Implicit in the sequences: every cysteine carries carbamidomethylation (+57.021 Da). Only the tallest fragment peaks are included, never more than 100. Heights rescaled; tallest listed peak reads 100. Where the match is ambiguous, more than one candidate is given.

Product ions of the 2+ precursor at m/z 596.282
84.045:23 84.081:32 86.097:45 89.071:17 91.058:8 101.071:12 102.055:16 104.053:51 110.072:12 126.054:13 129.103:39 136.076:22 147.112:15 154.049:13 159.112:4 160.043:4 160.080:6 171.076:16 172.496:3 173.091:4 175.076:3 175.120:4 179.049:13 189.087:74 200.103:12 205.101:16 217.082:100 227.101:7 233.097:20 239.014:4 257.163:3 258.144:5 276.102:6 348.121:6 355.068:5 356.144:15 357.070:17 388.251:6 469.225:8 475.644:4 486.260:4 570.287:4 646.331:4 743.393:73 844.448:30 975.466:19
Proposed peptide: SEMTPEELQK
Estimated probability: 99%
Mods: none | Chemical formula: C49H82N12O20S | Explained intensity: 71% | Bonds covered: 6 of 9 | Protein match: Small nuclear ribonucleoprotein Sm D2 (Snrpd2, P62317) | Location: 9-18 | Species: Mus musculus | Precursor neutral mass: 1190.549 Da | Residues the ladder does not order: S1-E2, L8-Q9
Fragment matches:
y1	147.112
y3	388.251
y5	646.331
y6	743.393
y7	844.448
y8	975.466
b2	217.082
b3	348.121
y1-H2O	129.103
y2-NH3	258.144
a2	189.087
internal-PE	227.101
internal-PEE	356.144
internal-PEEL	469.225
imm(E-H2O)	84.045
imm(K-NH3)	84.081
imm(L/I)	86.097
imm(Q)	101.071
imm(E)	102.055
imm(M)	104.053

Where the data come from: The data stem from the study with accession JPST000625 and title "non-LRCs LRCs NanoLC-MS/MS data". The material is from Mus musculus. Recorded for this sample: material: neural progenitor cells (CD133+CD24–), lateral ganglionic eminence; genotype: Tet-on H2B-GFP transgenic; treatment: doxycycline pulse at E9.5; time: embryonic day 17.5. Digestion protease: trypsin. Measurements were performed with Q Exactive as the instrument.